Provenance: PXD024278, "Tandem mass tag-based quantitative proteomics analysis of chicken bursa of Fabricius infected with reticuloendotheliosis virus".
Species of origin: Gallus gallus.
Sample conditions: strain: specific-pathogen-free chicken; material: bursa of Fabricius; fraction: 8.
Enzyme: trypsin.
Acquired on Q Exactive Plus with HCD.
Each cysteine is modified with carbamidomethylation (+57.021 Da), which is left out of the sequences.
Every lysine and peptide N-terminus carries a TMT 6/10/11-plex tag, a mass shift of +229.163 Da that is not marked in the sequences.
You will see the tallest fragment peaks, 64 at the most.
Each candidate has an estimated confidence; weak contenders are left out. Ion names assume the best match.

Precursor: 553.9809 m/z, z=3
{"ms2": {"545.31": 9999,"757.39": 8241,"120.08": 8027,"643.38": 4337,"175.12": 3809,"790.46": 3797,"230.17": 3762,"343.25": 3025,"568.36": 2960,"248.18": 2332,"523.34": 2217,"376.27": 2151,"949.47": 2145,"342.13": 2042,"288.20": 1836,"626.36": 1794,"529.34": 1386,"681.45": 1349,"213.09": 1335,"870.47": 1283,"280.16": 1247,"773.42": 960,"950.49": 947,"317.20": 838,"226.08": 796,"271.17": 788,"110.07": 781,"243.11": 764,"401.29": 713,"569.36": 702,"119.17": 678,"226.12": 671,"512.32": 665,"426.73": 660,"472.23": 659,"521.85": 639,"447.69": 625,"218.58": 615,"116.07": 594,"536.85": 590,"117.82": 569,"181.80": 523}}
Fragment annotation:
y1: 175.12
y2: 288.20
y3: 401.29
y4: 529.34
y5: 643.38
y6: 790.46
b1: 317.20
b3: 545.31
b5: 757.39
b6: 870.47
y2-NH3: 271.17
y4-NH3: 512.32
y5-NH3: 626.36
y6-NH3: 773.42
internal DP: 213.09
internal NQ: 243.11
Imm-F: 120.08
cleaved tag: 230.17
Sequence: SLDPDLFNQILR - almost certain, 99%
Mods: only the fixed ones | Formula: C72[13C]4H123N18[15N]O22 | Mass error: +0.8 ppm | Explained intensity: 65% | Cleavages seen: 9 of 11 | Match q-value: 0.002 | From protein: RNA polymerase II-associated protein 3 (RPAP3, Q5ZKQ3) | Location: 583-594